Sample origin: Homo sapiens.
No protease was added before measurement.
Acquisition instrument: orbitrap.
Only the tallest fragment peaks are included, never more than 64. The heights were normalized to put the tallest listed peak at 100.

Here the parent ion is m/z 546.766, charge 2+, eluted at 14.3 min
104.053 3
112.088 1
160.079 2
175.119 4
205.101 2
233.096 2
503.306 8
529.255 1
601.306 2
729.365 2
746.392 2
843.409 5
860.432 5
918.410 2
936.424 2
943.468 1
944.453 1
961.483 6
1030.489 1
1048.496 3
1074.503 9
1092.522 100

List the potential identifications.
MTNGADTARR 0.99

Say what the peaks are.
1092.522 = p; 503.306 = y_4; 961.483 = y_9; 860.432 = y_8; 843.409 = y_8-NH3; 175.119 = y_1; 104.053 = immonium M; 205.101 = a_2; 729.365 = y_7-NH3; 918.410 = b_9; 746.392 = y_7; 601.306 = y_5-NH3; 233.096 = b_2; 944.453 = y_9-NH3; 112.088 = immonium R-NH3; 943.468 = y_9-H2O

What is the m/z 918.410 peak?
The ion b_9 gives the peak at m/z 918.410; it corresponds to the first 9 residues (MTNGADTAR), charge 1+.

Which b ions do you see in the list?
b2 and b9.

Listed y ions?
y1, y4, y7, y8 and y9.

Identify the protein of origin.
Serine/threonine-protein phosphatase 6 regulatory ankyrin repeat subunit C (ANKRD52, Q8NB46), residues 359 to 368.